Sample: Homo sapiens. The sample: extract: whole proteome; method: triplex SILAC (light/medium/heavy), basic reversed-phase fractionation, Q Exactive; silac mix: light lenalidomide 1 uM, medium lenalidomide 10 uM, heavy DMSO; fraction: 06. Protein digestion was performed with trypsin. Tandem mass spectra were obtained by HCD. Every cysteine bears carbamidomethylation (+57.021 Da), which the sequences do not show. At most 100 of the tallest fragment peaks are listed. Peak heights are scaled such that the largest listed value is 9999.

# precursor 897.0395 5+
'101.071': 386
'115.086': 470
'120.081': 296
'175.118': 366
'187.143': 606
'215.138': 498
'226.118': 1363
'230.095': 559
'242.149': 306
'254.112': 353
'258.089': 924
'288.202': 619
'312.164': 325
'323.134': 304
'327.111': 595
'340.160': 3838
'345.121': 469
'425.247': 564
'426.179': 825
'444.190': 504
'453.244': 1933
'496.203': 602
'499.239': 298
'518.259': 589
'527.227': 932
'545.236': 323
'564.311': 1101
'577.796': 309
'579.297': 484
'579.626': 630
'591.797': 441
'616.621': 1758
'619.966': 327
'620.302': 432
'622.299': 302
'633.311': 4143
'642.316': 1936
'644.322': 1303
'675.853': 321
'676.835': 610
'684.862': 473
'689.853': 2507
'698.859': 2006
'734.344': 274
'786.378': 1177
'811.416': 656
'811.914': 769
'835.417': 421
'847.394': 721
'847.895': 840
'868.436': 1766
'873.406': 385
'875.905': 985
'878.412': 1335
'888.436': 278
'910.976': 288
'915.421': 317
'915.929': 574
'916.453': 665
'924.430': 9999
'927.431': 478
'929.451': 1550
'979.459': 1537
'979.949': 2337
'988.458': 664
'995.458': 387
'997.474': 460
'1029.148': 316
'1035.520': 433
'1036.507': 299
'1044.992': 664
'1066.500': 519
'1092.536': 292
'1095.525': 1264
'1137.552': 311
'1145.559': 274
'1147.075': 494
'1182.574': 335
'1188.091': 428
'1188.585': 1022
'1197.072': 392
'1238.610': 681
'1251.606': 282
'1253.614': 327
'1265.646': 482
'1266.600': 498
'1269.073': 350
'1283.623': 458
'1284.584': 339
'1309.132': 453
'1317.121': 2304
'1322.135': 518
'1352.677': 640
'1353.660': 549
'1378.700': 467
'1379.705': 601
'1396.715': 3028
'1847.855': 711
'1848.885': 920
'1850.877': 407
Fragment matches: y1 +R 175.118, y2 +I 288.202, y4 +FE 564.311, y7 +GVD 835.417, y8 +C 995.458, y9 +A 1066.500, y11 +GK 1251.606, y12 +T 1352.677, y12²⁺ 676.835, y13²⁺ +D 734.344, y15²⁺ +PE 847.394, y16²⁺ +G 875.905, y17 +P 1847.855, y17²⁺ 924.430, y17³⁺ 616.621, y18²⁺ +Q 988.458, y19²⁺ +L 1044.992, y20²⁺ +T 1095.525, y22²⁺ +SV 1188.585, y24²⁺ +PC 1317.121, y24³⁺ 878.412, y28³⁺ 1029.148, b6 644.322, b8 +PF 888.436, b9 +F 1035.520, b9²⁺ 518.259, b10 +F 1182.574, b10²⁺ 591.797, b11 +T 1283.623, b11²⁺ 642.316, b12 +I 1396.715, b12²⁺ 698.859, b14²⁺ +PQ 811.416, b15²⁺ +N 868.436, b15³⁺ 579.297, b22²⁺ 1253.614, y17-H2O²⁺ 915.421, y17-NH3²⁺ 915.929, y18-H2O²⁺ 979.459, y18-NH3²⁺ 979.949, b11-NH3 1266.600, b11-H2O²⁺ 633.311, b12-H2O 1378.700, b12-H2O²⁺ 689.853, b16-NH3²⁺ 916.453, b20-H2O²⁺ 1137.552, b21-H2O²⁺ 1188.091, b23-NH3²⁺ 1309.132, internal-TI-CO 187.143, internal-TI 215.138, internal-PQ 226.118, internal-PC-CO 230.095, internal-LQ 242.149, internal-PC 258.089, internal-PCS-H2O 327.111, internal-PQN 340.160, internal-PCS 345.121, internal-PCSV 444.190, internal-IPQN 453.244, internal-PGPED 496.203, internal-PCSVT 545.236, immonium Q 101.071, immonium F 120.081, b15³⁺+i 579.626, b14²⁺+i 811.914, y15²⁺+i 847.895, b12-H2O+i 1379.705
First choice: LGQHAHPFFFTIPQNLPCSVTLQPGPEDTGKACGVDFEIR 99%
Modified residues: only the fixed ones
Calculated mass: 4480.1733 Da
Precursor mass error: -2.7 ppm
Protein: Beta-arrestin-2 (ARRB2, P32121)
Position in protein: 109-148
Species: Homo sapiens
Precursor neutral mass: 4480.161 Da
Order taken from the database: L1-H6, P7-F8, P13-Q14, P17-C18, S19-V20, P26-E27, G30-K31, G34-D36, F37-E38